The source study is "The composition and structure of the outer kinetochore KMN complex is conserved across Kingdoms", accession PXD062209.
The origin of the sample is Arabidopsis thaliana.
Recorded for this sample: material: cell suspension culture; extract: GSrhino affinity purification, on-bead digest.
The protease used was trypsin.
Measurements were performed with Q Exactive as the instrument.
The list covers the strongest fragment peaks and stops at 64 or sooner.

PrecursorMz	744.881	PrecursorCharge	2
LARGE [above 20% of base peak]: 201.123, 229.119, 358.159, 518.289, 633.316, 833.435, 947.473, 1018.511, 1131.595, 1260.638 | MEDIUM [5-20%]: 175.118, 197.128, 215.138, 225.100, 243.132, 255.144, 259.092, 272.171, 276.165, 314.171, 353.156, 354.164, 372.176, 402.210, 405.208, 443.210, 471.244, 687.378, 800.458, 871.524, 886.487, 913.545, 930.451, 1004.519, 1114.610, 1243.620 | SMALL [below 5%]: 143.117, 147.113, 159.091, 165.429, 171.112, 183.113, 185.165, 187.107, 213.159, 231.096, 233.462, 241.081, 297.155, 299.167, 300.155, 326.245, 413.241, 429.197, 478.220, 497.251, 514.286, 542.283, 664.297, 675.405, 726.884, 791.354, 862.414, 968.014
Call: VEELANSLDLETR
Assignment confidence: secure, 99%
Modifications: none
Theoretical neutral mass: 1487.7468 Da
Share of listed intensity explained: 78%
Bonds covered: 10 of 12
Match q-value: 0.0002
Measured neutral mass: 1487.747 Da
Fragment matches: y1+ at 175.118, a2+ at 201.123, EL-CO internal at 215.138, b2+ at 229.119, ET internal at 231.096, EE-H2O internal at 241.081, EL internal at 243.132, EE internal at 259.092, y2+ at 276.165, ELA internal at 314.171, EEL-H2O internal at 354.164, b3+ at 358.159, EEL internal at 372.176, y3+ at 405.208, EELA internal at 443.210, b4+ at 471.244, a5+ at 514.286, y4+ at 518.289, b5+ at 542.283, y5+ at 633.316, y7+ at 833.435, y8-NH3+ at 930.451, y8+ at 947.473, y9+ at 1018.511, y10+ at 1131.595, y11-NH3+ at 1243.620, y11+ at 1260.638